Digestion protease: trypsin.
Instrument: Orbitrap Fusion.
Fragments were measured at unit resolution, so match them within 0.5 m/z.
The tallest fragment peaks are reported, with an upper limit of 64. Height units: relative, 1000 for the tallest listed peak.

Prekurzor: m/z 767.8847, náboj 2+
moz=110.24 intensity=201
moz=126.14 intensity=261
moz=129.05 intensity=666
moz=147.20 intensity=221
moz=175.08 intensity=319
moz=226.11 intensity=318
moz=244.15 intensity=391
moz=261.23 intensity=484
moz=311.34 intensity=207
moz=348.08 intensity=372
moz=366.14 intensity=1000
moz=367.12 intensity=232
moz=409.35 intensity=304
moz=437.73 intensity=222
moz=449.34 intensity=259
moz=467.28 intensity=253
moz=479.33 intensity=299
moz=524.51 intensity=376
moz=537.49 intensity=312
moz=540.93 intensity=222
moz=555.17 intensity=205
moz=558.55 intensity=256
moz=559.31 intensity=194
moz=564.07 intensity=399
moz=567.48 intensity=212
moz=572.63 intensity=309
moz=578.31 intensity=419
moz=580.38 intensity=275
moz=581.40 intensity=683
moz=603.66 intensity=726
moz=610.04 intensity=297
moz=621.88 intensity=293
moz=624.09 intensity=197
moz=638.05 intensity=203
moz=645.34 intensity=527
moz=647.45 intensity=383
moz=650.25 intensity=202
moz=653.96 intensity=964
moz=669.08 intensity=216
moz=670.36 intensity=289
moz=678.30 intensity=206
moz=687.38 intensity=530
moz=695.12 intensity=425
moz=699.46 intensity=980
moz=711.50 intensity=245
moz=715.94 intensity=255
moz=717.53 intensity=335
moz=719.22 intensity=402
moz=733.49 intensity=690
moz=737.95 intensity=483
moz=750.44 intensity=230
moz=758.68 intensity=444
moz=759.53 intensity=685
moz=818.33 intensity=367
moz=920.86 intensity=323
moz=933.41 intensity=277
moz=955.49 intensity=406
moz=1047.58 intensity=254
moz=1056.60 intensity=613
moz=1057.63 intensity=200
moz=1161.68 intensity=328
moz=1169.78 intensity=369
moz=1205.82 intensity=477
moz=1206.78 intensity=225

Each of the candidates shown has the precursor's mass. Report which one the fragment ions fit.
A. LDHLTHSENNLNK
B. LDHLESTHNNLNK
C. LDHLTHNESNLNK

LDHLTHSENNLNK, labeled A. b and y ions matched in the spectrum: 21 for A, 17 for B and 19 for C.

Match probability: 99%
Assigned peaks:
110.24,Imm-H
147.20,y1
261.23,y2
366.14,b3
367.12,b3 13C
467.28,b8^2
479.33,b4
524.51,b9^2
580.38,b5
581.40,b10^2
638.05,b11^2
653.96,y11^2
695.12,b12^2
699.46,b6-H2O
711.50,y12^2
717.53,b6
758.68,precursor-H2O^2
818.33,y7
933.41,b8
955.49,y8
1047.58,b9
1056.60,y9
1057.63,y9 13C
1161.68,b10
1169.78,y10